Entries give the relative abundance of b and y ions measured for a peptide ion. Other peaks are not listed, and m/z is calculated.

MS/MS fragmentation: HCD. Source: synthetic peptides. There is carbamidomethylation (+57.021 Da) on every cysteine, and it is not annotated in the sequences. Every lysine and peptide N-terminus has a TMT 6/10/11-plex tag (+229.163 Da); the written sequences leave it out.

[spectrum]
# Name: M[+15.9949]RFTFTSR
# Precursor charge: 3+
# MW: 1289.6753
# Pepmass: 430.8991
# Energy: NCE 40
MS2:
1) 175.119 (rel. int. 1000) <y1>
2) 255.637 (rel. int. 10) <y4^2>
3) 262.151 (rel. int. 340) <y2>
4) 267.157 (rel. int. 30) <b2^2>
5) 340.691 (rel. int. 30) <b3^2>
6) 363.199 (rel. int. 750) <y3>
7) 377.206 (rel. int. 40) <b1>
8) 391.215 (rel. int. 20) <b4^2>
9) 457.746 (rel. int. 400) <y7^2>
10) 510.267 (rel. int. 970) <y4>
11) 515.273 (rel. int. 30) <b6^2>
12) 611.315 (rel. int. 590) <y5>
13) 680.375 (rel. int. 30) <b3>
14) 758.383 (rel. int. 410) <y6>
15) 781.423 (rel. int. 30) <b4>

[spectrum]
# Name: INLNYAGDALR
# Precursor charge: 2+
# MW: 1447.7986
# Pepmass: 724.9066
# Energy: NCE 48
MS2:
1) 175.119 (rel. int. 1000) <y1>
2) 288.203 (rel. int. 100) <y2>
3) 343.254 (rel. int. 400) <b1>
4) 359.240 (rel. int. 840) <y3>
5) 383.198 (rel. int. 20) <y7^2>
6) 457.297 (rel. int. 680) <b2>
7) 474.267 (rel. int. 30) <y4>
8) 531.289 (rel. int. 50) <y5>
9) 570.381 (rel. int. 270) <b3>
10) 602.326 (rel. int. 70) <y6>
11) 684.424 (rel. int. 440) <b4>
12) 765.389 (rel. int. 40) <y7>
13) 847.488 (rel. int. 80) <b5>
14) 879.432 (rel. int. 30) <y8>
15) 918.525 (rel. int. 20) <b6>
16) 992.516 (rel. int. 30) <y9>
17) 1090.573 (rel. int. 70) <b8>
18) 1106.559 (rel. int. 40) <y10>

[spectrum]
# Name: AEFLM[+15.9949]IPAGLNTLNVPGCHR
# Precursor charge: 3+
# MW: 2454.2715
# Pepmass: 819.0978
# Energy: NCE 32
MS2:
1) 175.119 (rel. int. 90) <y1>
2) 312.178 (rel. int. 30) <y2>
3) 313.645 (rel. int. 60) <y5^2>
4) 430.250 (rel. int. 50) <b2>
5) 529.230 (rel. int. 30) <y4>
6) 577.318 (rel. int. 120) <b3>
7) 626.283 (rel. int. 1000) <y5>
8) 669.341 (rel. int. 30) <y12^2>
9) 690.402 (rel. int. 380) <b4>
10) 725.351 (rel. int. 170) <y6>
11) 753.386 (rel. int. 210) <y14^2>
12) 837.438 (rel. int. 630) <b5>
13) 839.394 (rel. int. 380) <y7>
14) 950.522 (rel. int. 670) <b6>
15) 952.478 (rel. int. 190) <y8>
16) 1053.526 (rel. int. 100) <y9>
17) 1118.612 (rel. int. 80) <b8>
18) 1167.569 (rel. int. 130) <y10>
19) 1175.633 (rel. int. 80) <b9>
20) 1280.653 (rel. int. 30) <y11>
21) 1288.717 (rel. int. 50) <b10>
22) 1337.674 (rel. int. 40) <y12>
23) 1408.711 (rel. int. 40) <y13>
24) 1505.764 (rel. int. 100) <y14>

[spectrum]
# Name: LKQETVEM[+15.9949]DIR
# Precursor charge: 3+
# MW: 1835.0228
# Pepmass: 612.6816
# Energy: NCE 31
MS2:
1) 175.119 (rel. int. 60) <y1>
2) 288.203 (rel. int. 976) <y2>
3) 343.254 (rel. int. 12) <b1>
4) 350.760 (rel. int. 24) <b2^2>
5) 414.789 (rel. int. 12) <b3^2>
6) 479.310 (rel. int. 71) <b4^2>
7) 529.834 (rel. int. 48) <b5^2>
8) 579.368 (rel. int. 95) <b6^2>
9) 643.890 (rel. int. 131) <b7^2>
10) 717.407 (rel. int. 24) <b8^2>
11) 747.395 (rel. int. 24) <y10^2>
12) 774.921 (rel. int. 1000) <b9^2>
13) 831.463 (rel. int. 36) <b10^2>

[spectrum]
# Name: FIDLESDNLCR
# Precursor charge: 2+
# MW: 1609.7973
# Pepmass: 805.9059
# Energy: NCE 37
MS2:
1) 175.119 (rel. int. 350) <y1>
2) 335.150 (rel. int. 90) <y2>
3) 377.239 (rel. int. 600) <b1>
4) 448.234 (rel. int. 80) <y3>
5) 490.323 (rel. int. 200) <b2>
6) 562.277 (rel. int. 1000) <y4>
7) 605.350 (rel. int. 910) <b3>
8) 677.304 (rel. int. 50) <y5>
9) 718.434 (rel. int. 240) <b4>
10) 764.336 (rel. int. 270) <y6>
11) 847.476 (rel. int. 300) <b5>
12) 893.378 (rel. int. 110) <y7>
13) 934.508 (rel. int. 60) <b6>
14) 1006.462 (rel. int. 690) <y8>
15) 1049.535 (rel. int. 410) <b7>
16) 1121.489 (rel. int. 320) <y9>
17) 1163.578 (rel. int. 230) <b8>
18) 1234.573 (rel. int. 270) <y10>
19) 1276.662 (rel. int. 60) <b9>

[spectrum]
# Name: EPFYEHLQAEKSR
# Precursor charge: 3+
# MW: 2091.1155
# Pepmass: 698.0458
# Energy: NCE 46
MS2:
1) 175.119 (rel. int. 420) <y1>
2) 262.151 (rel. int. 100) <y2>
3) 310.208 (rel. int. 40) <y3^2>
4) 359.213 (rel. int. 1000) <b1>
5) 410.248 (rel. int. 30) <y5^2>
6) 456.266 (rel. int. 210) <b2>
7) 474.277 (rel. int. 20) <y6^2>
8) 516.753 (rel. int. 120) <b6^2>
9) 530.819 (rel. int. 50) <y7^2>
10) 573.295 (rel. int. 20) <b7^2>
11) 599.349 (rel. int. 110) <y8^2>
12) 603.334 (rel. int. 530) <b3>
13) 619.409 (rel. int. 90) <y3>
14) 745.402 (rel. int. 40) <y10^2>
15) 748.451 (rel. int. 50) <y4>
16) 766.397 (rel. int. 300) <b4>
17) 818.936 (rel. int. 20) <y11^2>
18) 819.489 (rel. int. 120) <y5>
19) 867.462 (rel. int. 180) <y12^2>
20) 895.440 (rel. int. 410) <b5>
21) 947.547 (rel. int. 150) <y6>
22) 1032.499 (rel. int. 20) <b6>
23) 1060.631 (rel. int. 110) <y7>
24) 1197.690 (rel. int. 70) <y8>
25) 1326.733 (rel. int. 30) <y9>

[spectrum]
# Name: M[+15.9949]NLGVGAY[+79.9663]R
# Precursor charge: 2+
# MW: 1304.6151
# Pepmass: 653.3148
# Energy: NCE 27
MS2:
1) 175.119 (rel. int. 180) <y1>
2) 377.206 (rel. int. 90) <b1>
3) 418.149 (rel. int. 30) <y2>
4) 491.249 (rel. int. 60) <b2>
5) 546.207 (rel. int. 180) <y4>
6) 604.333 (rel. int. 1000) <b3>
7) 661.354 (rel. int. 70) <b4>
8) 702.297 (rel. int. 170) <y6>
9) 760.422 (rel. int. 120) <b5>
10) 815.381 (rel. int. 50) <y7>
11) 817.444 (rel. int. 40) <b6>
12) 888.481 (rel. int. 40) <b7>
13) 929.424 (rel. int. 80) <y8>
14) 1131.511 (rel. int. 40) <b8>